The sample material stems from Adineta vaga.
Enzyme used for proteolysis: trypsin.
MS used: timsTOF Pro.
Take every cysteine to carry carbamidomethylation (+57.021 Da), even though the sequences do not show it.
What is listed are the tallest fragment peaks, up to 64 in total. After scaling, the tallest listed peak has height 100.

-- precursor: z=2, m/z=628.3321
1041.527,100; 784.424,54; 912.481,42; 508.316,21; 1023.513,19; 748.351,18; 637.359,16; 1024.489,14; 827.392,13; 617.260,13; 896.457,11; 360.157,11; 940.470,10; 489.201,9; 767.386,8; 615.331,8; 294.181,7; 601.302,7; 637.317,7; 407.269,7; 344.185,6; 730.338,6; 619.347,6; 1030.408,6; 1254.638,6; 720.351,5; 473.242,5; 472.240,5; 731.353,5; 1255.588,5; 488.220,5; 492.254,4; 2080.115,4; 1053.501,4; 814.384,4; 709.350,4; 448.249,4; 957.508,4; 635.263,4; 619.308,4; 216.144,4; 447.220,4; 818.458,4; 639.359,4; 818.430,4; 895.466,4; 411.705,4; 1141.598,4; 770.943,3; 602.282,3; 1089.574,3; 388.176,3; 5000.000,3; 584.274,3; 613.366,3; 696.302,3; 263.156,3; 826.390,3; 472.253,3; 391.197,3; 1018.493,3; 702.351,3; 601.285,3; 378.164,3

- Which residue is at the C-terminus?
  Residue: lysine (K).

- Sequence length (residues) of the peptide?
  Number of residues: 10.

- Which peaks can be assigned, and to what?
  294.18  y2
407.27  y3
508.32  y4
637.36  y5
784.42  y6
912.48  y7
1041.53  y8
344.19  b3
472.24  b4
619.31  b5
748.35  b6
619.35  y5-H2O
1023.51  y8-H2O
1024.49  y8-NH3
601.30  b5-H2O
602.28  b5-NH3
730.34  b6-H2O
360.16  internal FET-H2O
378.16  internal FET

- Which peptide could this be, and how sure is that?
  TIEQFETLFK [99%]

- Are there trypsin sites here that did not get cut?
  Zero.

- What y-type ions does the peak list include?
  y2, y3, y4, y5, y6, y7 and y8.

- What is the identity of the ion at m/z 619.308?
  m/z 619.308 is assigned as b5, that is, the first 5 residues (TIEQF), charge 1+.